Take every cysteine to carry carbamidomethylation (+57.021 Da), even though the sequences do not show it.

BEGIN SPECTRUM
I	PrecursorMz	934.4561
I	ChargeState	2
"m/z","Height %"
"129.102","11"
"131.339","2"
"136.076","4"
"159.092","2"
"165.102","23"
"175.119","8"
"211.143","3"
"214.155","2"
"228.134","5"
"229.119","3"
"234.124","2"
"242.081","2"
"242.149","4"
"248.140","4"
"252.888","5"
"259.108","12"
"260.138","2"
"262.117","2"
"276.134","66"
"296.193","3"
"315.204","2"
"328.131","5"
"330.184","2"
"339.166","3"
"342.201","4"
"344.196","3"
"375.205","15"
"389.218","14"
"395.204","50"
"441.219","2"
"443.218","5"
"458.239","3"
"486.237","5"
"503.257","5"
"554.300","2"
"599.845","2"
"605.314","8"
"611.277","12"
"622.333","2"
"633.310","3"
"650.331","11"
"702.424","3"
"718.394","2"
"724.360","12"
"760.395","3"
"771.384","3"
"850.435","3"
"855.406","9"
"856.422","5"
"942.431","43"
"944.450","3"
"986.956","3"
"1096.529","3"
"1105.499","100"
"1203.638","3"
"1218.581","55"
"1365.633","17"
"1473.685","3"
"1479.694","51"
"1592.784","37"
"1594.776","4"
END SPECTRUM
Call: FQLNFIYSMLTDGYR (confidence 0.99)
Modifications: none
Formula: C87H126N20O24S
Monoisotopic mass: 1866.8975 Da
Precursor error: +0.1 ppm
Matched intensity: 80%
Backbone bonds with an ion: 11 of 14
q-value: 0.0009
Protein: Uncharacterized protein (NEMVEDRAFT_v1g236715, A7RX67)
Location: 365-379
Species: Nematostella vectensis
Measured neutral mass: 1866.898 Da
Cleavage: one end was not made by the enzyme
Explained peaks: 136.08 -> imm. Y; 175.12 -> y(1); 214.16 -> int QL-CO; 228.13 -> int LN; 234.12 -> int NF-CO; 242.15 -> int QL; 248.14 -> a(2); 259.11 -> b(2)-NH3; 262.12 -> int NF; 276.13 -> b(2); 375.21 -> int LNF; 389.22 -> b(3); 395.20 -> y(3); 486.24 -> b(4)-NH3; 503.26 -> b(4); 611.28 -> y(5); 622.33 -> a(5); 633.31 -> b(5)-NH3; 650.33 -> b(5); 724.36 -> y(6); 855.41 -> y(7); 942.43 -> y(8); 1105.50 -> y(9); 1218.58 -> y(10); 1365.63 -> y(11); 1479.69 -> y(12); 1592.78 -> y(13)

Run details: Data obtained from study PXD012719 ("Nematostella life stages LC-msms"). The sample material stems from Nematostella vectensis. Cleaved with trypsin. Source instrument: Q Exactive. Charge deconvolution was applied to those fragments whose charge was readable.